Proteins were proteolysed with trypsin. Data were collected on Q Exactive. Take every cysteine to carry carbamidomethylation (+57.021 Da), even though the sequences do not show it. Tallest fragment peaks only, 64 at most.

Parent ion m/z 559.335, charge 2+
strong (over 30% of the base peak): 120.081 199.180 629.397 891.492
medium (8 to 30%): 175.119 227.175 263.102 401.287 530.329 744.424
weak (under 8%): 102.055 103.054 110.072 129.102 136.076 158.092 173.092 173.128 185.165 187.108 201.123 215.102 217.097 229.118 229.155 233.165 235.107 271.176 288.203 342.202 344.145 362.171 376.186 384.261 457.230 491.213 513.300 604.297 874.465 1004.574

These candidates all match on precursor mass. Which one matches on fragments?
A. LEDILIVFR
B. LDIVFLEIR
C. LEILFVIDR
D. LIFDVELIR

D, which is LIFDVELIR.

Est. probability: 0.99
Assigned peaks: Imm-E (102.06), Imm-F (120.08), y1-NH3 (158.09), y1 (175.12), int(DV-CO) (187.11), a2 (199.18), int(VE-CO) (201.12), int(DV) (215.10), b2 (227.18), int(VE) (229.12), int(FD-CO) (235.11), int(FD) (263.10), y2-NH3 (271.18), y2 (288.20), int(VEL) (342.20), int(DVE) (344.15), int(FDV) (362.17), int(IFD) (376.19), y3-NH3 (384.26), y3 (401.29), int(DVEL) (457.23), int(FDVE) (491.21), y4-NH3 (513.30), y4 (530.33), y5 (629.40), y6 (744.42), y7-NH3 (874.47), y7 (891.49), y8 (1004.57)